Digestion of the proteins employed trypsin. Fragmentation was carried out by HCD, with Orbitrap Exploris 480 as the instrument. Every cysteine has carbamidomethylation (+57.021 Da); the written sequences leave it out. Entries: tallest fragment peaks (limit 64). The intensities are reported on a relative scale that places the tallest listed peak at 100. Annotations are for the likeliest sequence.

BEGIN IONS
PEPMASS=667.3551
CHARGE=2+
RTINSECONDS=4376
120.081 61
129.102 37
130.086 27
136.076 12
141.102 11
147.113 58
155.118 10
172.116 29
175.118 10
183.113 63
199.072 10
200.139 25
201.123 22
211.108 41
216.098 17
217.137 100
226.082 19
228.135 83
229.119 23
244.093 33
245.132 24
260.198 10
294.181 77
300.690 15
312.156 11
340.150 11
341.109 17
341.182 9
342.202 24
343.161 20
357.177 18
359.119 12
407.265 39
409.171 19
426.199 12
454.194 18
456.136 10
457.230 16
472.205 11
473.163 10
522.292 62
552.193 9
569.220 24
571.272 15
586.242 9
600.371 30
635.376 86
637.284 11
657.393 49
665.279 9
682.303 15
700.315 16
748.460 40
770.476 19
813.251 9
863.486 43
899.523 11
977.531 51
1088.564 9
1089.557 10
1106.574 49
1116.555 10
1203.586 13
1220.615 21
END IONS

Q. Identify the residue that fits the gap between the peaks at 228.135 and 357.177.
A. Gap 129.042: glutamate (E), residue mass 129.043.

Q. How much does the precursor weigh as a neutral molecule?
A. Evaluating 2 × (m/z − 1.00728) gives 1332.696 Da.

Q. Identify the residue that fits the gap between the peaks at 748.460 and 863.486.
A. For a gap of 115.026, the match is aspartate (D), with residue mass 115.027.

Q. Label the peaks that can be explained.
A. {"y(5)": 635.376, "b(2)": 228.135, "y(2)": 294.181, "y(4)": 522.292, "Imm-F": 120.081, "y(1)": 147.113, "y(8)": 977.531, "y(9)": 1106.574, "y(7)": 863.486, "b(2)-NH3": 211.108, "y(6)": 748.460, "y(3)": 407.265, "y(1)-H2O": 129.102, "int. NE": 244.093, "y(1)-NH3": 130.086, "a(2)": 200.139, "b(5)-NH3": 569.220, "int. DIL": 342.202, "int. DI": 229.119, "int. DI-CO": 201.123, "y(10)": 1220.615, "int. NDI": 343.161, "int. NE-H2O": 226.082, "b(4)-NH3": 454.194, "b(3)": 357.177, "int. NE-CO": 216.098, "int. END-H2O": 341.109, "int. DILD": 457.230, "b(6)-NH3": 682.303, "y(10)-NH3": 1203.586, "int. END": 359.119, "int. ENDI": 472.205, "b(3)-NH3": 340.150, "int. NEND": 473.163, "b(5)": 586.242, "y(9)-H2O": 1088.564}

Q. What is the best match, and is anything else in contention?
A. LNENDILDIFK [0.99]

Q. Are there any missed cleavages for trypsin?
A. No site was missed.

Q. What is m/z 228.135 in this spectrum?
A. The peak at m/z 228.135 comes from b(2), that is, the first 2 residues (LN), charge 1+.

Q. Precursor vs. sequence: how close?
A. Calculation gives m/z 667.3535, hence an error of +2.3 ppm.